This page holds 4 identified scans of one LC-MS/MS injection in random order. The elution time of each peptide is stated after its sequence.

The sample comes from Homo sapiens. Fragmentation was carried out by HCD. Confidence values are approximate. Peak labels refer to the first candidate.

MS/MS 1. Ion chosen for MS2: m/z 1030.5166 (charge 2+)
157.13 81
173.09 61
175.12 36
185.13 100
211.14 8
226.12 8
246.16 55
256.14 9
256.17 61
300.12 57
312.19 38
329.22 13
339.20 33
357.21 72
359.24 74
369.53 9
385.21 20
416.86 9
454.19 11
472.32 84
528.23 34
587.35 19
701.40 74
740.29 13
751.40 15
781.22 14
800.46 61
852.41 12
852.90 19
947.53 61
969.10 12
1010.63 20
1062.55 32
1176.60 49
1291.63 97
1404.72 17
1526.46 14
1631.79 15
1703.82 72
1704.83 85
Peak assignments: y1 175.12, y2 246.16, y3 359.24, y4 472.32, y5 587.35, y6 701.40, y7 800.46, y8 947.53, y9 1062.55, y10 1176.60, y11 1291.63, y12 1404.72, y15 1703.82, y15^2+ 852.41, b2 185.13, b3 256.17, b4 357.21, b4-H2O 339.20, b8-H2O 751.40, a2 157.13, a4 329.22, int(AT) 173.09, int(PSD) 300.12, int(PSDID) 528.23, y15 iso1 1704.83
Peptide: AIATPSDIDNDFVNDIIAR (99%)
Retention time: 59.1 min

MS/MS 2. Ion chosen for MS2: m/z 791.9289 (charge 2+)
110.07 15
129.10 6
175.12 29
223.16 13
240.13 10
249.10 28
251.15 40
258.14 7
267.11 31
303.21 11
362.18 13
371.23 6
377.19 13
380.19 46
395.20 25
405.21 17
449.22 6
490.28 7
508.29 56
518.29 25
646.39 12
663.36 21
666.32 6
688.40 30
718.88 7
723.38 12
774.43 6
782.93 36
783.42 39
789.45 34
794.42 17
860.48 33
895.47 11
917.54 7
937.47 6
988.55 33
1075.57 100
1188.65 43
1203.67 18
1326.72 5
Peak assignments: y1 175.12, y3 405.21, y4 518.29, y6 688.40, y7 789.45, y8 860.48, y9 988.55, y10 1075.57, y11 1188.65, y12^2+ 663.36, b2 258.14, b3 395.20, b4 508.29, b6 723.38, b7 794.42, b8 895.47, y13-H2O^2+ 718.88, b2-H2O 240.13, b3-H2O 377.19, b4-H2O 490.28, precursor-H2O^2+ 782.93, precursor-NH3^2+ 783.42, int(HL-CO) 223.16, int(EH-H2O) 249.10, int(HL) 251.15, int(EH) 267.11, int(EHL-H2O) 362.18, int(EHL) 380.19, imm(H) 110.07
Peptide: KEHLSQATGILTER (99%)
Retention time: 34.2 min

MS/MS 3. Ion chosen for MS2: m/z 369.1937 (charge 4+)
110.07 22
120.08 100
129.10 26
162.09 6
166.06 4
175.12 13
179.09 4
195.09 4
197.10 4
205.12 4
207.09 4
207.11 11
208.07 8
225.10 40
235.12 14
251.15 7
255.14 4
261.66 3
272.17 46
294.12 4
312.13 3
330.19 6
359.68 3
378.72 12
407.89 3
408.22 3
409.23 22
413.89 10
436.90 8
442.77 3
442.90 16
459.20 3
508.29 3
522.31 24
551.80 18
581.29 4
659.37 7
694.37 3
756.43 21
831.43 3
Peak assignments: y1 175.12, y2 272.17, y3 409.23, y3^2+ 205.12, y4 522.31, y4^2+ 261.66, y5 659.37, y5^2+ 330.19, y6 756.43, y6^2+ 378.72, y8^2+ 508.29, y9^2+ 551.80, y10^3+ 413.89, y11^3+ 442.90, b4 459.20, y2-NH3 255.14, a2 207.11, int(SH-CO) 197.10, int(SH-H2O) 207.09, int(SH) 225.10, int(PH) 235.12, int(HL) 251.15, int(SHS-H2O) 294.12, int(SHS) 312.13, imm(H) 110.07, imm(F) 120.08
Peptide: FSHSMKPHLHPR (99%)
Retention time: 23.4 min

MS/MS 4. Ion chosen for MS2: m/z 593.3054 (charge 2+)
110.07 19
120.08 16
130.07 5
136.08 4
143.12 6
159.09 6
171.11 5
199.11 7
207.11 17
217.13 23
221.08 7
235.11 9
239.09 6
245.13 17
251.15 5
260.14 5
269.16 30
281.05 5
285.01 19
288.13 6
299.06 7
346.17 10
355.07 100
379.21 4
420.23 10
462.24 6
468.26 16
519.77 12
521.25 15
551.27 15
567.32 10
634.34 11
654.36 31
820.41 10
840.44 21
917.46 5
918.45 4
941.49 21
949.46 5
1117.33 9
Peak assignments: y2 269.16, y4 468.26, y5 567.32, y6 654.36, y7 840.44, y8 941.49, y9^2+ 519.77, b2 245.13, b3 346.17, b8 917.46, y2-H2O 251.15, y3-H2O 379.21, y8-H2O^2+ 462.24, a2 217.13, int(VA-CO) 143.12, int(VA) 171.11, int(PT) 199.11, int(TW-CO) 260.14, int(TW) 288.13, imm(H) 110.07, imm(F) 120.08, imm(W) 159.09
Peptide: FPTWSVAQHL (99%)
Retention time: 52.9 min